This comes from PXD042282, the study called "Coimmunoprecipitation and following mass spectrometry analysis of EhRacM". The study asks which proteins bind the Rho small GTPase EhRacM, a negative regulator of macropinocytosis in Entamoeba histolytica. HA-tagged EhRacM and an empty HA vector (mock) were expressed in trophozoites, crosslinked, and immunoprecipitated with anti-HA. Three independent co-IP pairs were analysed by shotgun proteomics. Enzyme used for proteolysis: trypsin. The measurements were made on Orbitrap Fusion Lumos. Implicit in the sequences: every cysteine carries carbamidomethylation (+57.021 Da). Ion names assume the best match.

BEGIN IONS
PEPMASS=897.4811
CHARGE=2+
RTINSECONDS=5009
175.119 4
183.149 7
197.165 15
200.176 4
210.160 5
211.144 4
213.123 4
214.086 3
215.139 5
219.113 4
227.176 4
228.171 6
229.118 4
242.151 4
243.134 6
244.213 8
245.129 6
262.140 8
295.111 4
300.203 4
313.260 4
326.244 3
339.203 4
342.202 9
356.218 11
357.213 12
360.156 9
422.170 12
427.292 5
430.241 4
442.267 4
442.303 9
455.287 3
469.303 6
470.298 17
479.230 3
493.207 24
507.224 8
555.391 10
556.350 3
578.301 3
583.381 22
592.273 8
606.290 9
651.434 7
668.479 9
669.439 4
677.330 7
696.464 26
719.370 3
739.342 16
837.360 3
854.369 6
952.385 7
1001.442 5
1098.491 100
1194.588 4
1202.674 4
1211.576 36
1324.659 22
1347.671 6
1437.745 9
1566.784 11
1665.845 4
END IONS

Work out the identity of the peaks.
m/z 262.140: y2
m/z 422.170: y3
m/z 493.207: y4
m/z 592.273: y5
m/z 739.342: y6
m/z 854.369: y7
m/z 1001.442: y8
m/z 1098.491: y9
m/z 1211.576: y10
m/z 606.290: y10^2
m/z 1324.659: y11
m/z 1437.745: y12
m/z 719.370: y12^2
m/z 1566.784: y13
m/z 1665.845: y14
m/z 228.171: b2
m/z 357.213: b3
m/z 470.298: b4
m/z 583.381: b5
m/z 696.464: b6
m/z 1202.674: b10
m/z 210.160: b2-18
m/z 211.144: b2-17
m/z 339.203: b3-18
m/z 200.176: a2
m/z 442.303: a4
m/z 215.139: internal-EI-28
m/z 227.176: internal-IL
m/z 229.118: internal-VE
m/z 243.134: internal-EI
m/z 245.129: internal-PF
m/z 342.202: internal-VEI
m/z 356.218: internal-EIL
m/z 360.156: internal-PFD
m/z 455.287: internal-VEIL
m/z 469.303: internal-EILL
m/z 507.224: internal-PFDF
m/z 677.330: internal-PFDFVA

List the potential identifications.
KVEILLPFDFVACDK
ID confidence: near certain, 99%

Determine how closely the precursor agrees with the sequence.
Referenced to the computed m/z of 897.4789, the error is +2.4 ppm.

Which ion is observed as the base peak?
The signal at m/z 1098.491 is annotated y9: the last 9 residues (PFDFVACDK), charge 1+.